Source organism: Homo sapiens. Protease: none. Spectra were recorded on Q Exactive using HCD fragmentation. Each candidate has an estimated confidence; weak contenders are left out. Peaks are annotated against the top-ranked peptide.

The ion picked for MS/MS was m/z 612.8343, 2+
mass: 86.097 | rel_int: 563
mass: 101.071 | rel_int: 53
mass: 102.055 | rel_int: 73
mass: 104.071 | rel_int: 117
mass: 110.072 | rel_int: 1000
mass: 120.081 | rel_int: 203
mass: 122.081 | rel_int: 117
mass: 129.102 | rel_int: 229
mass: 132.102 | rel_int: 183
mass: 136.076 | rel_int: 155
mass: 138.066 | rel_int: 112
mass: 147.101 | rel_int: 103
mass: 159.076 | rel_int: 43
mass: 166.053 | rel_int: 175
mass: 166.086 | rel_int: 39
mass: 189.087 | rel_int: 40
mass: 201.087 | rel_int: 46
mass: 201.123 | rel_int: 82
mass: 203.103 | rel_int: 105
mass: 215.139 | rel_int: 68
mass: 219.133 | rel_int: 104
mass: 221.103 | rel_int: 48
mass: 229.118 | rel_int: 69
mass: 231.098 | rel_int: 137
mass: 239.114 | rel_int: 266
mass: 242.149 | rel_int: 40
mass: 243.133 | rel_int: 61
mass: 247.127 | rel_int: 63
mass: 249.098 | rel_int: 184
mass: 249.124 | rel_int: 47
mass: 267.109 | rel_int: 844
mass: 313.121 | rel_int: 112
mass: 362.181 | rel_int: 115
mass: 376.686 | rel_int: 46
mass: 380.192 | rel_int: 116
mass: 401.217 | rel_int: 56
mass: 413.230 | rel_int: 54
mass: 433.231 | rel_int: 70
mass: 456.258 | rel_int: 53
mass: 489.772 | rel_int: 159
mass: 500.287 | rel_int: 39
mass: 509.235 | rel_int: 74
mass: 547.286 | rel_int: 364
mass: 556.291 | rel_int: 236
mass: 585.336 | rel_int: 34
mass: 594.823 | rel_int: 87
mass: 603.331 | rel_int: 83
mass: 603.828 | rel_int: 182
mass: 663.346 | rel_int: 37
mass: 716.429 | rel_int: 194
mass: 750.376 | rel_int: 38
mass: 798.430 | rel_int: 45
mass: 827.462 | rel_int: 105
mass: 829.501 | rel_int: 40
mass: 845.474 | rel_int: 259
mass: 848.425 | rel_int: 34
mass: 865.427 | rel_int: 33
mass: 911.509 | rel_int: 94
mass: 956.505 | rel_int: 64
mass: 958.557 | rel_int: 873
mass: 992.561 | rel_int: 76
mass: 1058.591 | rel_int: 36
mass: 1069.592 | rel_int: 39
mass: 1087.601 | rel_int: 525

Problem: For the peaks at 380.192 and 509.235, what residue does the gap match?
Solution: The observed gap, 129.043, agrees with the residue mass of glutamate (E), 129.043.

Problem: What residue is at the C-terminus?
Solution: Leucine or isoleucine, symbol L/I.

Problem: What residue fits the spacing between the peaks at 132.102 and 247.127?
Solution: The interval measures 115.025 and matches aspartate (D), residue mass 115.027.

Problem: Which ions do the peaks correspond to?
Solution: {"imm(L/I)": 86.10, "imm(E)": 102.06, "imm(H)": 110.07, "y1": 132.10, "int EI-CO": 215.14, "y2-H2O": 229.12, "a2": 239.11, "int EI": 243.13, "y2": 247.13, "b2-H2O": 249.10, "b2": 267.11, "b3-H2O": 362.18, "b6^2": 376.69, "b3": 380.19, "b7^2": 433.23, "b8^2": 489.77, "b4": 509.24, "b9^2": 547.29, "parent-H2O^2": 603.83, "y6": 716.43, "y7-H2O": 827.46, "y7": 845.47, "b7-NH3": 848.43, "y8": 958.56, "y9-H2O": 1069.59, "y9": 1087.60}

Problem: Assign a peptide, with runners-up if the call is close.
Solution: HEIESRILDL
Estimated confidence: 99%

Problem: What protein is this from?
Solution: Signal transducer and activator of transcription 2 (STAT2, P52630), residues 143 to 152.

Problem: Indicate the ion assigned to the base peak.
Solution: Assignment for m/z 110.072: imm(H), i.e. the immonium ion of histidine.